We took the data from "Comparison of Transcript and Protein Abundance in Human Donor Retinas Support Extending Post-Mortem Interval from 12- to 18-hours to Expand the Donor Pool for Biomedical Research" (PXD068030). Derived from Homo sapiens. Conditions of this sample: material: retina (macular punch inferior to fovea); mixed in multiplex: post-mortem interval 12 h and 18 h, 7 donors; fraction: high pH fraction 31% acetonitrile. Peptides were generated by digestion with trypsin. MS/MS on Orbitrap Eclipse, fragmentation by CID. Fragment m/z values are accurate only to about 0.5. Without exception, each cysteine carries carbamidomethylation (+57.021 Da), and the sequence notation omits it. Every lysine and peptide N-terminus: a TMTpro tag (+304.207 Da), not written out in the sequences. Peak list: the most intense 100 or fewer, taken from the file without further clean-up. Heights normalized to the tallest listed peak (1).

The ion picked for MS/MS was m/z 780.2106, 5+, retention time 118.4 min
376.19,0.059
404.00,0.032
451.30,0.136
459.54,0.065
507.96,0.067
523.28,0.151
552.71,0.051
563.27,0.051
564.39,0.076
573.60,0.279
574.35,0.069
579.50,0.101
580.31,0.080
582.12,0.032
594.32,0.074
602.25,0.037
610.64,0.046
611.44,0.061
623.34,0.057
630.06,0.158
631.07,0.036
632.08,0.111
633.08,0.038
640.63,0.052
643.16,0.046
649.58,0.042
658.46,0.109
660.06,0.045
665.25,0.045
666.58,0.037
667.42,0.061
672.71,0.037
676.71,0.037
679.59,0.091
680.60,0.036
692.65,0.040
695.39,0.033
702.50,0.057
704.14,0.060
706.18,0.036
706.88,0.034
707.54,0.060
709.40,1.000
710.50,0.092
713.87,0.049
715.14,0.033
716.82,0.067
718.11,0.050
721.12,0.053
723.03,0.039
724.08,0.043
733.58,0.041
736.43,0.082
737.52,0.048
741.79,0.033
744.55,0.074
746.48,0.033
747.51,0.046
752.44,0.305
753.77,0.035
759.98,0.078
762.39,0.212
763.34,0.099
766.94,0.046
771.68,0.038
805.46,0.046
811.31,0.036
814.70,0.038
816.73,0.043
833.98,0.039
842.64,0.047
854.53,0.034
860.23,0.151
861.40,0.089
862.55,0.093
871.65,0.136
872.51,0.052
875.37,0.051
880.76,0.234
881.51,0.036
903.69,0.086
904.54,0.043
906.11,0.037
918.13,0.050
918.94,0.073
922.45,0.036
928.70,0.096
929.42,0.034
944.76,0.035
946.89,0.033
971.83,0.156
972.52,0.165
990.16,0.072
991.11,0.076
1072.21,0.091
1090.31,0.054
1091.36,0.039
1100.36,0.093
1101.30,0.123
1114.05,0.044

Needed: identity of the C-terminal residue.
That is lysine (K).

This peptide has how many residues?
Residue count: 30.

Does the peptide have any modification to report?
No, none.

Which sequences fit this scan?
1. ADIIVSELLGSFADNELSPECLDGAQHFLK 99%

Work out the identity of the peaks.
y21(3+) 880.76 | b9(2+) 630.06 | y12(2+) 860.23 | y1 451.30 | b6 or y13(2+) 903.69 | y2 564.39 | b1 376.19